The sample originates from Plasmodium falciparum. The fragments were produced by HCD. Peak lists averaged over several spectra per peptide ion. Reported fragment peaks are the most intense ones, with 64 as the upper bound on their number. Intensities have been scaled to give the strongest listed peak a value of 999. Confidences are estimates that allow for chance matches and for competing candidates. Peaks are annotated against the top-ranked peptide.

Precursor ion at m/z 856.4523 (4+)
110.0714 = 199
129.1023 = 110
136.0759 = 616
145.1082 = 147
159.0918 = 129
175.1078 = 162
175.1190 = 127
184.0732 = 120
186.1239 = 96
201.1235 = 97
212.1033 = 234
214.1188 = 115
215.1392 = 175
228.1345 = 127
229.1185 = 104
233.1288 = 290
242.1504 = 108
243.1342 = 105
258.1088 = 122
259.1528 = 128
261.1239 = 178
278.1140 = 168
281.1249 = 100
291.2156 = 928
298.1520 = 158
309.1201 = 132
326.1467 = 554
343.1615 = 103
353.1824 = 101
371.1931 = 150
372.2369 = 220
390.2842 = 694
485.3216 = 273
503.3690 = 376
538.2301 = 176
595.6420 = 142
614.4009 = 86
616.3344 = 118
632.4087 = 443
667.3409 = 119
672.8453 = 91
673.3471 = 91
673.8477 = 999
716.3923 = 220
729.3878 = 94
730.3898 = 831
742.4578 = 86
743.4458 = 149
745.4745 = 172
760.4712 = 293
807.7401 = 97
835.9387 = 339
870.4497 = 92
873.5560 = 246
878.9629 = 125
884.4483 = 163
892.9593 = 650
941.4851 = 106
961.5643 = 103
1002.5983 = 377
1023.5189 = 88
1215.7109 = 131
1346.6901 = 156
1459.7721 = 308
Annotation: {"291.2156": "y1", "390.2842": "y2", "503.3690": "y3", "760.4712": "y5", "873.5560": "y6", "1002.5983": "y7", "1215.7109": "y9", "259.1528": "b1", "372.2369": "b2", "485.3216": "b3", "745.4745": "b5", "616.3344": "b9 2+", "1346.6901": "b10", "673.8477": "b10 2+", "1459.7721": "b11", "730.3898": "b11 2+", "835.9387": "b13 2+", "892.9593": "b14 2+", "941.4851": "b15 2+", "614.4009": "y4-H2O", "742.4578": "y5-H2O", "743.4458": "y5-NH3", "961.5643": "b7-H2O", "884.4483": "b14-NH3 2+", "186.1239": "int(NV-CO)", "201.1235": "int(LS)", "212.1033": "int(PN)", "214.1188": "int(NV)", "215.1392": "int(EL-CO)", "229.1185": "int(DI)", "233.1288": "int(PY-CO)", "242.1504": "int(LQ)", "243.1342": "int(EL)", "258.1088": "int(QE)", "261.1239": "int(PY)", "278.1140": "int(YN)", "326.1467": "int(PNN)", "343.1615": "int(NVE)", "353.1824": "int(ELQ-H2O)", "371.1931": "int(ELQ)", "538.2301": "int(NPYY)", "110.0714": "H immonium", "136.0759": "Y immonium", "145.1082": "tag ion"}
Candidate peptides: {"[iTRAQ4plex]-NLIFLSFHDDIPNNPYYNVELQEIVK[iTRAQ4plex]": "high"}
Modifications: an iTRAQ 4-plex tag on the N-terminus and an iTRAQ 4-plex tag on K26
Explained intensity: 81%
Cleavages seen: 17 of 25
Protein: High molecular weight rhoptry protein 3 (RhopH3, Q8I395)